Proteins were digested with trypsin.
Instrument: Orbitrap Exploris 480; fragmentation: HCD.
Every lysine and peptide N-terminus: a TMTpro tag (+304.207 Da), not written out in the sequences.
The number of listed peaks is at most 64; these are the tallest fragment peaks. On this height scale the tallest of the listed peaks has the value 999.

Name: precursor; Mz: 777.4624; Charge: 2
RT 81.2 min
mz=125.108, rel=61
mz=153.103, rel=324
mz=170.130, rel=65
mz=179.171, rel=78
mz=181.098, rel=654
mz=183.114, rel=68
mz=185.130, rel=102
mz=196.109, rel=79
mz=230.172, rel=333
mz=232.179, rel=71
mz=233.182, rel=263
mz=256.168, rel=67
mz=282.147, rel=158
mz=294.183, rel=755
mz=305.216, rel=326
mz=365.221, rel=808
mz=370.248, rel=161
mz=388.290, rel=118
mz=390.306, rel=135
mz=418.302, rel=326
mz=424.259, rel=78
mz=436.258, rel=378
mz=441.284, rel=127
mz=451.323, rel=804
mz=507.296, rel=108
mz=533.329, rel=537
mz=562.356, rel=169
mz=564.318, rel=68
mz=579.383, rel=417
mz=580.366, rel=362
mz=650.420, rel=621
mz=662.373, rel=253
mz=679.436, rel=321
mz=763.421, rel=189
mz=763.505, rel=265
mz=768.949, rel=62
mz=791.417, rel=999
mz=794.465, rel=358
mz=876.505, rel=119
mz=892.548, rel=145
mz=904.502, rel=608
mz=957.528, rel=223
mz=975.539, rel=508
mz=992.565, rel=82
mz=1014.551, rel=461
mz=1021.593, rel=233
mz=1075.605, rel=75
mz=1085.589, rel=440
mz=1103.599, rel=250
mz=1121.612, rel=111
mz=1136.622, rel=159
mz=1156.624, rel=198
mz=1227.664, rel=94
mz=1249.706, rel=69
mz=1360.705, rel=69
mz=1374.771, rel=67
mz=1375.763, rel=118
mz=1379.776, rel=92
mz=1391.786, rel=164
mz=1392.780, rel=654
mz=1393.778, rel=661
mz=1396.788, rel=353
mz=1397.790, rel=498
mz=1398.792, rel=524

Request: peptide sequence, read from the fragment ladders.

For the precursor at m/z 777.4624 in charge state 2+, the neutral mass is 1552.910 Da.

y fragments, read from the C-terminus, starting with one water and one proton (19.018):
y1 451.323: +432.305 = K(+304.21)
y2 579.383: +128.060 = Q
y3 650.420: +71.037 = A
y4 763.505: +113.085 = L/I
y5 892.548: +129.043 = E
y6 1021.593: +129.045 = E
y7 1136.622: +115.029 = D
The gap from the last y ion to the whole peptide (MH+) is 417.30, which corresponds to L/I with the terminal +304.21

b ions read from the N-terminal end; the starting point is a proton (1.007):
b1 418.302: +417.295 = L/I with the terminal +304.21
b2 533.329: +115.027 = D
b3 662.373: +129.044 = E
b4 791.417: +129.044 = E
b5 904.502: +113.085 = L/I
b6 975.539: +71.037 = A
b7 1103.599: +128.060 = Q
Last b ion to MH+ minus water: 432.31 = K(+304.21)

The matching peptide is LDEEIAQK; 1552.896 Da is its calculated mass. The mass differences alone cannot distinguish L from I.

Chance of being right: 0.99
Explained peaks: 305.216 is whole tag, 390.306 is a1, 418.302 is b1, 451.323 is y1, 533.329 is b2, 562.356 is y2-NH3, 579.383 is y2, 650.420 is y3, 662.373 is b3, 763.421 is a4, 763.505 is y4, 768.949 is p-NH3²⁺, 791.417 is b4, 876.505 is a5, 892.548 is y5, 904.502 is b5, 957.528 is b6-H2O, 975.539 is b6, 1021.593 is y6, 1075.605 is a7, 1085.589 is b7-H2O, 1103.599 is b7, 1136.622 is y7